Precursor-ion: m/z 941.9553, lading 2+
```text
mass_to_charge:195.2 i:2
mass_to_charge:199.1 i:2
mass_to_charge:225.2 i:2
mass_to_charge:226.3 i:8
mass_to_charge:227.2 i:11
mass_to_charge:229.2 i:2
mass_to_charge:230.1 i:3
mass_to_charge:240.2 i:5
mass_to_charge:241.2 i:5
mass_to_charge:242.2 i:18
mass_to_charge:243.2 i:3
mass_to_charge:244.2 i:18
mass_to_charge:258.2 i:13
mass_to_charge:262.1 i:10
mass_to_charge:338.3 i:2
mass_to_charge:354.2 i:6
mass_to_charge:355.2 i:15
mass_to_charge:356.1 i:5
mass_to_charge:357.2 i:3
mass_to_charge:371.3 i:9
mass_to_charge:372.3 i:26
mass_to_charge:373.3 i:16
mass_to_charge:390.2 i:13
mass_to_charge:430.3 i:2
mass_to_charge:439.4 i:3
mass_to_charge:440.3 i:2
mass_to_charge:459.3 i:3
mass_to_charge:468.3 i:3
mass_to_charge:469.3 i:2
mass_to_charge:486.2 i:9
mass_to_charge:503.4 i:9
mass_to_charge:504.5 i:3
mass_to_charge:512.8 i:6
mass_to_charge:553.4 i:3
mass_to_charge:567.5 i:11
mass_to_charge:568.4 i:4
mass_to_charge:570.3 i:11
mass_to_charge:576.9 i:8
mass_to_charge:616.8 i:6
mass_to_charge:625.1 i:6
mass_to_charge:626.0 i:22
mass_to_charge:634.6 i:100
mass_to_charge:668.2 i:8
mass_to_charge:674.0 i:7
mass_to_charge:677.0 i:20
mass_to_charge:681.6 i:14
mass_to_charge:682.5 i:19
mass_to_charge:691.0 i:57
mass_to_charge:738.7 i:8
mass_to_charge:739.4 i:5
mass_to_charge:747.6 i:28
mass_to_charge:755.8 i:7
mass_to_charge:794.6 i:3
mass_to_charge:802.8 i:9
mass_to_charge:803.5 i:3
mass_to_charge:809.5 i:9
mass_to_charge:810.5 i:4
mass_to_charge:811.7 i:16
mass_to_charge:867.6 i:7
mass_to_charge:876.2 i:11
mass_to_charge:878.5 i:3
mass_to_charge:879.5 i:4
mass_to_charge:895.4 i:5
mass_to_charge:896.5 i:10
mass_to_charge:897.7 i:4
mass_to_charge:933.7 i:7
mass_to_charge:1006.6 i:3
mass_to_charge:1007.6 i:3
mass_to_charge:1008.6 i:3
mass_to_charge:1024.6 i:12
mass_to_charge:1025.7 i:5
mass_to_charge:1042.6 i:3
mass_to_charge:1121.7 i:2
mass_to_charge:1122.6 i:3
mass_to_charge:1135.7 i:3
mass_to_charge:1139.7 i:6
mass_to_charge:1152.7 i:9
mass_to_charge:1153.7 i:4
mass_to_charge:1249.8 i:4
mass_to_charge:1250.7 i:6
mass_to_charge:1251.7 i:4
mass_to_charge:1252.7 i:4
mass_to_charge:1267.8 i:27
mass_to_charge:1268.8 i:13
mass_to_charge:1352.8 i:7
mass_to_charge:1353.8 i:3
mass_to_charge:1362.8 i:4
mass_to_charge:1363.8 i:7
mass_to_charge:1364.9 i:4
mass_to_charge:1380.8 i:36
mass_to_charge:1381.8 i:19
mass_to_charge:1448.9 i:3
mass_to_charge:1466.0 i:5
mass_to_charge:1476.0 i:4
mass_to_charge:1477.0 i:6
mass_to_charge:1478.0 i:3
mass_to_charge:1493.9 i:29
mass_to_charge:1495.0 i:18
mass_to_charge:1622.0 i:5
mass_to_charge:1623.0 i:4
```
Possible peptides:
1) KPFGHNQSQQDILQEN (0.99)
Modified residues: none
Calculated mass: 1881.8969 Da
Neutral mass: 1881.896 Da
Residues the ladder does not order: K1-P2, F3-G4
Assigned peaks: {"y2+": 262.1, "y3+": 390.2, "y4+": 503.4, "b2+": 226.3, "b4+": 430.3, "b5+": 567.5, "b6+": 681.6, "b7+": 809.5, "b8+": 896.5, "b9+": 1024.6, "b10+": 1152.7, "b10++": 576.9, "b11+": 1267.8, "b11++": 634.6, "b12+": 1380.8, "b12++": 691.0, "b13+": 1493.9, "b14+": 1622.0, "b14++": 811.7, "b15++": 876.2, "y2-H2O+": 244.2, "y3-H2O+": 372.3, "b3-H2O+": 355.2, "b8-NH3+": 879.5, "b9-H2O+": 1006.6, "b10-NH3+": 1135.7, "b11-H2O+": 1249.8, "b11-NH3+": 1250.7, "b12-H2O+": 1362.8, "b12-NH3+": 1363.8, "b13-H2O+": 1476.0, "b13-NH3+": 1477.0, "a12+": 1352.8, "b3-H2O+ isotope": 356.1, "y4+ isotope": 504.5, "b5+ isotope": 568.4, "b7+ isotope": 810.5, "b8+ isotope": 897.7, "b9+ isotope": 1025.7, "b10+ isotope": 1153.7, "b11-NH3+ isotope": 1251.7, "b11+ isotope": 1268.8, "b12-NH3+ isotope": 1364.9, "b12+ isotope": 1381.8, "b13-NH3+ isotope": 1478.0, "b13+ isotope": 1495.0, "b14+ isotope": 1623.0}

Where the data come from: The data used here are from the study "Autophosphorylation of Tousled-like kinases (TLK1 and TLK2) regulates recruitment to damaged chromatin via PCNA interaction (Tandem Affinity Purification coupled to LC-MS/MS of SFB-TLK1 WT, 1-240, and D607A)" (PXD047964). This one is from Homo sapiens. Conditions of this sample: strain: HEK293T; material: cells; treatment: tandem affinity purification with SFB-TLK1 bait; extract: streptavidin and S-protein affinity purified complexes. Proteolytic enzyme: trypsin. Measurements were performed with Orbitrap Fusion Lumos as the instrument. Fragments were measured at unit resolution, so match them within 0.5 m/z.